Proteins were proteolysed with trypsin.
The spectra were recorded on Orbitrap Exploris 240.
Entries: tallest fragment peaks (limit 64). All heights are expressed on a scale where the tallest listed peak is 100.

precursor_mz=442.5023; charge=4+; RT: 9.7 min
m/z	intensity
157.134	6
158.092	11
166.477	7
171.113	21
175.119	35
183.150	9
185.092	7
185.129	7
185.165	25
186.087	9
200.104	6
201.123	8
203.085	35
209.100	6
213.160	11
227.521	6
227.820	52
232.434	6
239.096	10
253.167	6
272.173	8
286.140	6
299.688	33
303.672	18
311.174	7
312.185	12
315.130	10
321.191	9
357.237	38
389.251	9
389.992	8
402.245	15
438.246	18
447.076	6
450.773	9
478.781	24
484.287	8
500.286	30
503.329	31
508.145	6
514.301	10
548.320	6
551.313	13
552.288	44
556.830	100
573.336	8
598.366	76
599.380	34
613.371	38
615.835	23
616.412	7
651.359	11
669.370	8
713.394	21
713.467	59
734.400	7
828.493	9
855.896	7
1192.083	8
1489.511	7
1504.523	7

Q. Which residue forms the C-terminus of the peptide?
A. R = arginine.

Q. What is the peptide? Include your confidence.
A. EGLRNVAAGADPLSLKR - 0.99

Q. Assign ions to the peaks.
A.
713.467 → y6
552.288 → b5-H2O
357.237 → y6²⁺
175.119 → y1
503.329 → y4
478.781 → y9²⁺
438.246 → p-NH3⁴⁺
651.359 → b6-H2O
158.092 → y1-NH3
315.130 → internal AGAD
514.301 → y10²⁺
828.493 → y7
669.370 → b6
616.412 → y5
200.104 → internal AAG